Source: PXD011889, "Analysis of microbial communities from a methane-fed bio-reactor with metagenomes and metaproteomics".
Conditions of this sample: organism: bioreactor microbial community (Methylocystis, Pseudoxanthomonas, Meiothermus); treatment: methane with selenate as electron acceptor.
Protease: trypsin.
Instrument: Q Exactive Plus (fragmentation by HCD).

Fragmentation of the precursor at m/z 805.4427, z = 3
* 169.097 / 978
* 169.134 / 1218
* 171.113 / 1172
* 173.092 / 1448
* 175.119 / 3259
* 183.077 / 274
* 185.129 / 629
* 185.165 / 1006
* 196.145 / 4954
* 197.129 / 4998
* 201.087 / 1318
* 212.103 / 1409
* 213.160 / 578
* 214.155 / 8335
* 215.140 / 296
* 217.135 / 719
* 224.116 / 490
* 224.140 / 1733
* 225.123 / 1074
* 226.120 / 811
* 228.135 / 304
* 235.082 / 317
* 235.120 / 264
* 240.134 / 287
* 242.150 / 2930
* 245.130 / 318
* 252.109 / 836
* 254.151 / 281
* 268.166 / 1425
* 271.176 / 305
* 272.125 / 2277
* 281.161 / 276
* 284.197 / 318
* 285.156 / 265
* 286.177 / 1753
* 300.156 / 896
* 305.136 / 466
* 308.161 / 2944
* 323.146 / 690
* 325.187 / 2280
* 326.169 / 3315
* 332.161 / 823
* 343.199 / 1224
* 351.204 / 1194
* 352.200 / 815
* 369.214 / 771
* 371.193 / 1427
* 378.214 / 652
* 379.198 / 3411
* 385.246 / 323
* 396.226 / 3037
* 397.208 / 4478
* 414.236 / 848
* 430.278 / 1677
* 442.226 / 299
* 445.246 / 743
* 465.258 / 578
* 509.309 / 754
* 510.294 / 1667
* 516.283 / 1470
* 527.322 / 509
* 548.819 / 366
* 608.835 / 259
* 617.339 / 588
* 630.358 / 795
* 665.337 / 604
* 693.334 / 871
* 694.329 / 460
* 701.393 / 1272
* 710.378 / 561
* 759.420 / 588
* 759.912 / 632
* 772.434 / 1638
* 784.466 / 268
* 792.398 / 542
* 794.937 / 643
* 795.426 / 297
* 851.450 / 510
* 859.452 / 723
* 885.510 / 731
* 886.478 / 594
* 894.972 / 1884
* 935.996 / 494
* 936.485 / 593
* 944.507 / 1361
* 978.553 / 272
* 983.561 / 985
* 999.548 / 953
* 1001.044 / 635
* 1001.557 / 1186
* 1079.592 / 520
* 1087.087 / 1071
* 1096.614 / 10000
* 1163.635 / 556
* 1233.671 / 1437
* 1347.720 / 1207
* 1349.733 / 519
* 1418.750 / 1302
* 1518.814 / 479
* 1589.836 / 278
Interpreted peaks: 175.12 [y1], 214.16 [a2], 224.14 [b2-H2O], 225.12 [b2-NH3], 242.15 [b2], 271.18 [y2-NH3], 272.13 [internal AEA], 284.20 [internal ALV], 300.16 [internal VAE], 325.19 [internal PNI], 351.20 [y7^2], 371.19 [internal VAEA], 396.23 [internal PNIA], 430.28 [y4], 617.34 [y12^2], 630.36 [y6], 701.39 [y7], 772.43 [y8], 885.51 [y9], 999.55 [y10], 1079.59 [y11-NH3], 1087.09 [y22^2], 1096.61 [y11], 1163.64 [b12-H2O], 1233.67 [y12], 1347.72 [y13]
Proposed peptide: QIAALVAEAVTNHPNIAAAEAALR
Match probability: 0.85
Could also be: none
Error: -0.6 ppm | Bonds covered: 11 of 23 | From protein: Efflux transporter outer membrane subunit (EHO51_11845, A0A3G8M8G9) | Position in protein: 104-127 | Measured neutral mass: 2413.306 Da